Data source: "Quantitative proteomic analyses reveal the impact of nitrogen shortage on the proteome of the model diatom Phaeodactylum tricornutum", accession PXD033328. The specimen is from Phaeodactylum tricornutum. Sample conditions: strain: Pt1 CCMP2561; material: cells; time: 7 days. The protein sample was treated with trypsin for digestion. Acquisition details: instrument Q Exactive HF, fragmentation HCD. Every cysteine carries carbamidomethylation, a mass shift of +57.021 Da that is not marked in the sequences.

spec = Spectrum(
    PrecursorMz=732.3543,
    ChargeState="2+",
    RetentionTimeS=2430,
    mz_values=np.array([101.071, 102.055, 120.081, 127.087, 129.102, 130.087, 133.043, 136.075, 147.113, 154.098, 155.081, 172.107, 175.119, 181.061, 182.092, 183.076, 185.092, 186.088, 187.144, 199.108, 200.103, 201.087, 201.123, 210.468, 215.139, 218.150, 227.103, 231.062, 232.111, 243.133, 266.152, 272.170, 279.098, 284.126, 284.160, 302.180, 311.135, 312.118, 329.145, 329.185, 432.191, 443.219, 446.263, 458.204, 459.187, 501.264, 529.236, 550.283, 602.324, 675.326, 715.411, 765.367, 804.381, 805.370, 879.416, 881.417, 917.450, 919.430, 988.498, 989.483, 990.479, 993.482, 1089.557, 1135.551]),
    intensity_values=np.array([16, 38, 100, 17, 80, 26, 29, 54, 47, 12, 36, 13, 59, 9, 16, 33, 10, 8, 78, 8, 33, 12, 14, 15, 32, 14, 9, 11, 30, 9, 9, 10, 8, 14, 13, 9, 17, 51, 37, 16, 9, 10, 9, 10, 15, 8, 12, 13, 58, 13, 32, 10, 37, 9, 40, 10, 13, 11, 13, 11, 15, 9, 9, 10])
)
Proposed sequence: QAEFALEEAQEAK
ID confidence: high, 99%
Close rivals: none close
Elemental formula: C63H98N16O24
Theoretical neutral mass: 1462.6940 Da
Precursor error: +0.0 ppm
Intensity explained: 47%
Bonds covered: 8 of 12
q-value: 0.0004
Protein match: Uncharacterized protein (PTTT1_LOCUS40391, A0A8J9XAF0)
Residues: 82-94
Marked peaks:
m/z 147.113: y1+ +K
m/z 218.150: y2+ +A
m/z 675.326: y6+
m/z 804.381: y7+ +E
m/z 917.450: y8+ +L
m/z 988.498: y9+ +A
m/z 1135.551: y10+ +F
m/z 200.103: b2+ +QA
m/z 329.145: b3+ +E
m/z 129.102: y1-H2O+
m/z 130.087: y1-NH3+
m/z 201.123: y2-NH3+
m/z 329.185: y3-H2O+
m/z 182.092: b2-H2O+
m/z 183.076: b2-NH3+
m/z 311.135: b3-H2O+
m/z 312.118: b3-NH3+
m/z 458.204: b4-H2O+
m/z 459.187: b4-NH3+
m/z 529.236: b5-H2O+
m/z 101.071: a1+
m/z 172.107: a2+
m/z 102.055: imm E
m/z 120.081: imm F